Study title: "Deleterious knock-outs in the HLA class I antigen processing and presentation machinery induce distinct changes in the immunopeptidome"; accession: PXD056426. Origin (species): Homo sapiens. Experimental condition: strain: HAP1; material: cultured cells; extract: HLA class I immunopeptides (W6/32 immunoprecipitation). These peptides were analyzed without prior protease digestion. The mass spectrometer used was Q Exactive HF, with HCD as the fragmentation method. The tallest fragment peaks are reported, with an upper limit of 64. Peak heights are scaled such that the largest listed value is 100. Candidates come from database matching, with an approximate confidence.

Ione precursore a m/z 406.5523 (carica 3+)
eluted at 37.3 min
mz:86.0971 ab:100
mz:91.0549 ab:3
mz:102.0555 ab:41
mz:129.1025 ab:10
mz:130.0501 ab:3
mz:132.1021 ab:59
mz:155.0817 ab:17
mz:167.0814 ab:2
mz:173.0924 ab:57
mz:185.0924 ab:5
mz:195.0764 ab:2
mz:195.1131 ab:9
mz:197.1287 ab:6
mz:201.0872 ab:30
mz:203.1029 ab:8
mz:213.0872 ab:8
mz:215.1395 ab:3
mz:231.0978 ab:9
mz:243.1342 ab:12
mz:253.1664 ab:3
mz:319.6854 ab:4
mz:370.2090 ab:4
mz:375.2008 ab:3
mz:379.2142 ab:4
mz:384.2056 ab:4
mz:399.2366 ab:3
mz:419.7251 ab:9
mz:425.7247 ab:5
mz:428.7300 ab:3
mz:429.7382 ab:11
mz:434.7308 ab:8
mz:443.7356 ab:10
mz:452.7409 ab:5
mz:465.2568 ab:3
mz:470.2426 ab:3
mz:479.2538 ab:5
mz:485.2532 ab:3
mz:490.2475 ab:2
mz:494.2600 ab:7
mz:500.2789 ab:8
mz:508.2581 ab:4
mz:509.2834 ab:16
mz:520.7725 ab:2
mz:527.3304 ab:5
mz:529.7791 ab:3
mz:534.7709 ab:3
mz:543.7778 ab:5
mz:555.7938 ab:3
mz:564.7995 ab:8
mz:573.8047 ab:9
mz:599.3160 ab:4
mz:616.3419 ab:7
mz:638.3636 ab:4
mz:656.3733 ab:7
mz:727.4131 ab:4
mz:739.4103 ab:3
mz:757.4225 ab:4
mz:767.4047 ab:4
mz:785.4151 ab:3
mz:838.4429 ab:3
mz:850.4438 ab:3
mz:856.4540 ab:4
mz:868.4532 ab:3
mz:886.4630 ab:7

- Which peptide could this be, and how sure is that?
  AELREKETEL, 99%

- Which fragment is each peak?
  imm L/I (86.0971); imm E (102.0555); y1 (132.1021); a2 (173.0924); b2 (201.0872); internal ET-CO (203.1029); internal ET-H2O (213.0872); internal ET (231.0978); y2-H2O (243.1342); internal ELR (399.2366); b7-H2O 2+ (419.7251); b7 2+ (428.7300); y7-H2O 2+ (443.7356); y7 2+ (452.7409); b8 2+ (479.2538); y8-H2O 2+ (500.2789); y8 2+ (509.2834); internal LREK (527.3304); b9-H2O 2+ (534.7709); b9 2+ (543.7778); y9-H2O 2+ (564.7995); y9 2+ (573.8047); b5 (599.3160); b6 (727.4131); b7-H2O (838.4429); b7 (856.4540); y7-H2O (886.4630)